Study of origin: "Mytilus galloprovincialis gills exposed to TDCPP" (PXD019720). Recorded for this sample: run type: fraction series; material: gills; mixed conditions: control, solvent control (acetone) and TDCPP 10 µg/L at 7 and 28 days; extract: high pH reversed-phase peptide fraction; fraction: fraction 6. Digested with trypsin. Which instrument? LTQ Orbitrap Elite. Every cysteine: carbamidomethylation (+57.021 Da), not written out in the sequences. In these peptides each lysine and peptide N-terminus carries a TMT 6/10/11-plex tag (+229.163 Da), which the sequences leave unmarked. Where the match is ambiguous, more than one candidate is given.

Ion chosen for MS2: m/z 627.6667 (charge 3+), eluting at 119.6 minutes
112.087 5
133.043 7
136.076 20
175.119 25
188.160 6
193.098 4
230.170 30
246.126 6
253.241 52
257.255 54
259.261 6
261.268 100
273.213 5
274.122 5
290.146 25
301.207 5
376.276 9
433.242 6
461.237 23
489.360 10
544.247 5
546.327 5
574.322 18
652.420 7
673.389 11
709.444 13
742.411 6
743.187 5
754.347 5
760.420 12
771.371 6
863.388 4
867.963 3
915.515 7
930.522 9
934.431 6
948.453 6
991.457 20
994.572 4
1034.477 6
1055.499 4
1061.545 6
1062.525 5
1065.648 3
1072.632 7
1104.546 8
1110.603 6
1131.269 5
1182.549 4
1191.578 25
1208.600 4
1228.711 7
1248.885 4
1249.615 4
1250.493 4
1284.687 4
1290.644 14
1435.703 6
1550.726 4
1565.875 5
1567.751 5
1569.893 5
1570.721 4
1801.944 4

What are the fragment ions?
175.119: y1 +R, 290.146: y2 +D, 1208.600: y10, 301.207: b1 +A, 461.237: b2 +C, 574.322: b3 +L, 673.389: b4 +V, 760.420: b5 +S, 930.522: b7 +LG, 544.247: y4-NH3, 771.371: y6-NH3, 934.431: y7-NH3, 991.457: y8-NH3, 1104.546: y9-NH3, 1191.578: y10-NH3, 1290.644: y11-NH3, 742.411: b5-H2O, 273.213: a1, 433.242: a2, 546.327: a3, 112.087: R-NH3 immonium, 133.043: C(cam) immonium, 136.076: Y immonium, 230.170: intact tag

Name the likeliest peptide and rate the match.
ACLVSLGYNIRDDR (prob. 99%)
Probably co-isolated: AKLDADVGYLK [z=3] - 376.276: y1, 489.360: y2, 652.420: y3, 709.444: y4, 994.572: y7, 1072.632: b6